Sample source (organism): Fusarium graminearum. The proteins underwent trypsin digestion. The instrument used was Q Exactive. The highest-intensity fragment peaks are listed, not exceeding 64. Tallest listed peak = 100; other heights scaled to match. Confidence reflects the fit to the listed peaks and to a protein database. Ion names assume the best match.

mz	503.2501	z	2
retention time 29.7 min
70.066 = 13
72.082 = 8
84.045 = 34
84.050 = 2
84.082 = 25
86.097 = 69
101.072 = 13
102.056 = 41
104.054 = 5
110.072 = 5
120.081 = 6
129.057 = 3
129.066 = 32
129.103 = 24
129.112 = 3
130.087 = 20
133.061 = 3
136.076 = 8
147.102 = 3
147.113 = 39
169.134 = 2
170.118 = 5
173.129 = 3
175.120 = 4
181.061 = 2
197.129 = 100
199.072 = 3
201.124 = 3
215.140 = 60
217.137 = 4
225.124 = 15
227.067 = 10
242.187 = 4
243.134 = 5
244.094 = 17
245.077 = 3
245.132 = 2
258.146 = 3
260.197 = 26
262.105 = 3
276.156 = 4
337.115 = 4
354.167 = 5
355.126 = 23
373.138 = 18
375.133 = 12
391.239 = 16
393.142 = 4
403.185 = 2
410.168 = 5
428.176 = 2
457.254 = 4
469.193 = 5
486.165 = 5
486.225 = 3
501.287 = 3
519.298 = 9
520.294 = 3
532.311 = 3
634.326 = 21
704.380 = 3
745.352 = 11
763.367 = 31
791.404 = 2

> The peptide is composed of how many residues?
Length: 8 residues.

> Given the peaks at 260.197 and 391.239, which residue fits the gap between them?
A gap of 131.042 fits methionine (M), residue mass 131.040.

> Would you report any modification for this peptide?
Negative.

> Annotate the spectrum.
147.113 = y1 +K, 260.197 = y2 +L, 391.239 = y3 +M, 519.298 = y4 +Q, 634.326 = y5 +D, 763.367 = y6 +E, 243.134 = b2 +EI, 129.103 = y1-18, 130.087 = y1-17, 242.187 = y2-18, 501.287 = y4-18, 745.352 = y6-18, 225.124 = b2-18, 354.167 = b3-18, 469.193 = b4-18, 102.056 = a1, 215.140 = a2, 217.137 = ML-28 internal, 227.067 = ED-18 internal, 244.094 = DQ internal, 245.077 = ED internal, 245.132 = ML internal, 355.126 = EDQ-18 internal, 373.138 = EDQ internal, 375.133 = DQM internal, 84.045 = immonium E-18, 84.082 = immonium K-17, 86.097 = immonium L/I, 101.072 = immonium Q, 104.054 = immonium M

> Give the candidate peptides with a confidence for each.
EIEDQMLK
Confidence: confident
Runners-up: none

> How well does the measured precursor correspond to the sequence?
Theoretical m/z = 503.2497, thus error = +0.8 ppm.

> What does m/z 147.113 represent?
The annotation at m/z 147.113 is y1, which stands for the last residue (K), charge 1+.